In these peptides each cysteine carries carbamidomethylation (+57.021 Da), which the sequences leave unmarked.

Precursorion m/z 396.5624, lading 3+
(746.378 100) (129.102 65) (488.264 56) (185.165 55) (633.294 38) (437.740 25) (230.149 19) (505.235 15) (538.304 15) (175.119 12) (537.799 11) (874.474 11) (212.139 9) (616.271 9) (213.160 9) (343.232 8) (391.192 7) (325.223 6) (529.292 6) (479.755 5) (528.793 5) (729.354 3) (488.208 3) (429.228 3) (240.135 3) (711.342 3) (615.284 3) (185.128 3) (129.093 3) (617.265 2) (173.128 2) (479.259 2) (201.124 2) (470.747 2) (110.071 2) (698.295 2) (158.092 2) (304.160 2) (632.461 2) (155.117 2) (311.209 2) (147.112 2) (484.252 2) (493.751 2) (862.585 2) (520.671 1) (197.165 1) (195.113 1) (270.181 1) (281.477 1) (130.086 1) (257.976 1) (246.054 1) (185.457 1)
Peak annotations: 158.092 is y1-NH3; 173.128 is VT-CO internal; 175.119 is y1; 185.165 is a2; 201.124 is VT internal; 212.139 is TK-H2O internal; 213.160 is b2; 230.149 is TK internal; 304.160 is y2; 325.223 is TKL-H2O internal; 343.232 is TKL internal; 391.192 is y3; 429.228 is y7-NH3++; 437.740 is y7++; 479.259 is y8-H2O++; 479.755 is y8-NH3++; 488.208 is y4-NH3; 488.264 is y8++; 505.235 is y4; 528.793 is y9-H2O++; 529.292 is y9-H2O++ M+1; 537.799 is y9++; 538.304 is y9++ M+1; 615.284 is y5-H2O; 616.271 is y5-NH3; 633.294 is y5; 729.354 is y6-NH3; 746.378 is y6; 874.474 is y7
Candidates, best first: {"LVTKLQNSER": "confident, 99%"}
Modified residues: none; Protein's organism: Homo sapiens; Measured neutral mass: 1186.665 Da

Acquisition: The sample under study is from Homo sapiens. Peptides were produced with trypsin as the protease. Ion dissociation was performed by HCD.